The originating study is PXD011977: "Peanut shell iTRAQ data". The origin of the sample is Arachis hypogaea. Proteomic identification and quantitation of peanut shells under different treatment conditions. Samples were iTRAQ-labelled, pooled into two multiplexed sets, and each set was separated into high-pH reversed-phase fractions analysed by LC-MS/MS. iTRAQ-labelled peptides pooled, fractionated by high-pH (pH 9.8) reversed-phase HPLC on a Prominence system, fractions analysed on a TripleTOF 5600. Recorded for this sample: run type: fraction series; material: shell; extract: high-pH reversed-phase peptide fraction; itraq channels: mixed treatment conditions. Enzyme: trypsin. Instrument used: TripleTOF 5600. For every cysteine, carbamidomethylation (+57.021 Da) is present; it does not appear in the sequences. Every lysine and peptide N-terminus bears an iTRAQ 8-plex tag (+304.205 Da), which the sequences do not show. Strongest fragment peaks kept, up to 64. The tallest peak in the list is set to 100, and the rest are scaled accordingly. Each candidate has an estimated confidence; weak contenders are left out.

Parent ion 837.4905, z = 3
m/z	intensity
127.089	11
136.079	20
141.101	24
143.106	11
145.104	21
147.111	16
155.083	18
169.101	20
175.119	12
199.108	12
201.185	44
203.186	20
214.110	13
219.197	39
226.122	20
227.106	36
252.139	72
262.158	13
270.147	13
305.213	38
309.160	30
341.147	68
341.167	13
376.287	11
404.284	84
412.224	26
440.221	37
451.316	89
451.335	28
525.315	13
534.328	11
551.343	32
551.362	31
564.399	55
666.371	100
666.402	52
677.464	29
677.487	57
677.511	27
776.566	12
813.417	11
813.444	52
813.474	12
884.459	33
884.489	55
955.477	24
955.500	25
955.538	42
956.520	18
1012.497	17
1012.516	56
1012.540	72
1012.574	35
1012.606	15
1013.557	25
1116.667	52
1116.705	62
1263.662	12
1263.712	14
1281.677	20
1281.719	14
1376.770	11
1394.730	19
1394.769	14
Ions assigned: PAT internal 270.147, tag ion 305.213, PEN internal 341.147, a1 376.287, b1 404.284, y1 451.316, b2 551.343, y2 564.399, b3 666.371, y3 677.487, y4 776.566, b4 813.444, b5 884.489, b6 955.500, b7 1012.540, y7 1116.705, b10-18 1263.662, b10 1281.677, b11-18 1376.770, b11 1394.769
Matches:
- VFN[Deamidated]FAAGPATLPENVLLK, very strong
Error: +3.6 ppm
Protein: Phosphoserine aminotransferase (Ahy_Scaffold1g107191, A0A444WUY4)
Residues: 66-83
Protein's organism: Arachis hypogaea
Order not fixed by the main ion series: P8-T10, P12-N14